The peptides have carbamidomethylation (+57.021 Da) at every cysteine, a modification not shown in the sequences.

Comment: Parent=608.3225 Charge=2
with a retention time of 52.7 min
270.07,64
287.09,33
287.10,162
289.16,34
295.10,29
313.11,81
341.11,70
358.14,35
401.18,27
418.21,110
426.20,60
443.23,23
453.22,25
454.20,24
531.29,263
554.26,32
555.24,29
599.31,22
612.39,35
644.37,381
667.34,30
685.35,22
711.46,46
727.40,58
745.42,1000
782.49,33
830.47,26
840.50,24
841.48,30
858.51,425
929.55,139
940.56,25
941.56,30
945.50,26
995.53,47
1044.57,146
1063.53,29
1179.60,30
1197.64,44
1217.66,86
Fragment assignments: 745.42 y6 | 858.51 y7 | 644.37 y5 | 531.29 y4 | 287.10 b3 | 1044.57 y9 | 929.55 y8 | 418.21 y3 | 341.11 b4-NH3 | 358.14 b4 | 289.16 y2 | 554.26 b6-H2O | 841.48 y7-NH3 | 667.34 b7-H2O | 555.24 b6-NH3 | 401.18 y3-NH3 | 840.50 y7-H2O | 454.20 b5-NH3 | 599.31 prec-H2O++ | 685.35 b7
Top candidate: GNDALTLLENR
Estimated confidence: 0.99
Modifications: none
Calculated monoisotopic mass: 1214.6255 Da
Mass error: +4.1 ppm
Matched intensity: 78%
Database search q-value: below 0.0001

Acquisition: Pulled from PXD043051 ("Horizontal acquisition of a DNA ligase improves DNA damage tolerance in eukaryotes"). Organism(s): Adineta vaga. Digestion protease: trypsin. Instrument: timsTOF Pro.